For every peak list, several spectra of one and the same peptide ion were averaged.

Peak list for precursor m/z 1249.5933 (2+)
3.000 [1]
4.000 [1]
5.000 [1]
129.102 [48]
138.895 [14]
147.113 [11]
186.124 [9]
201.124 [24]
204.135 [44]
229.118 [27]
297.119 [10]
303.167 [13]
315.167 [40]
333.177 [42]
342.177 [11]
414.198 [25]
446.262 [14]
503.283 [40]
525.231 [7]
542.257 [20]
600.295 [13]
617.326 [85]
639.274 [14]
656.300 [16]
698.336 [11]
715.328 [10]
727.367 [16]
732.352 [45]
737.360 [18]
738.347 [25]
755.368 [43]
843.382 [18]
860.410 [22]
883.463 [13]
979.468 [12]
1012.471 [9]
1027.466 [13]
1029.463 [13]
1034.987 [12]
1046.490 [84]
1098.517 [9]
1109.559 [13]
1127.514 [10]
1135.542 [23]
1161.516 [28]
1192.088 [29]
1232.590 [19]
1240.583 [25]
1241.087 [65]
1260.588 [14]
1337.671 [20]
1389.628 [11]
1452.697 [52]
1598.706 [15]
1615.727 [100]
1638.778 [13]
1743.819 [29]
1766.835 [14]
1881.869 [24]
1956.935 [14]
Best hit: DLGQQGGVKPEEVDWQDNGLEGK
Posterior probability: 99%
Modified residues: none | Molecular formula: C106H164N30O40 | Calculated mass: 2497.1721 Da | Matched intensity: 91% | Bond coverage: 19 of 22 | Order taken from the database: G3-Q4, P10-E11
What each peak is: 147.113 (y1), 204.135 (y2), 333.177 (y3), 446.262 (y4), 503.283 (y5), 617.326 (y6), 732.352 (y7), 860.410 (y8), 1046.490 (y9), 1161.516 (y10), 1260.588 (y11), 1389.628 (y12), 1615.727 (y14), 1743.819 (y15), 1956.935 (y18), 1135.542 (y21++), 1192.088 (y22++), 229.118 (b2), 414.198 (b4), 542.257 (b5), 656.300 (b7), 755.368 (b8), 883.463 (b9), 1109.559 (b11), 1337.671 (b13), 1452.697 (b14), 1638.778 (b15), 1766.835 (b16), 1881.869 (b17), 129.102 (y1-H2O), 186.124 (y2-H2O), 315.167 (y3-H2O), 600.295 (y6-NH3), 715.328 (y7-NH3), 843.382 (y8-NH3), 1029.463 (y9-NH3), 1598.706 (y14-NH3), 1098.517 (y20-NH3++), 525.231 (b5-NH3), 639.274 (b7-NH3), 737.360 (b8-H2O), 738.347 (b8-NH3), 201.124 (a2), 727.367 (a8), 1240.583 (precursor-H2O++), 1241.087 (precursor-NH3++), 342.177 (QGGV internal)

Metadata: Taxonomy: Escherichia coli. Precursor fragmentation: HCD.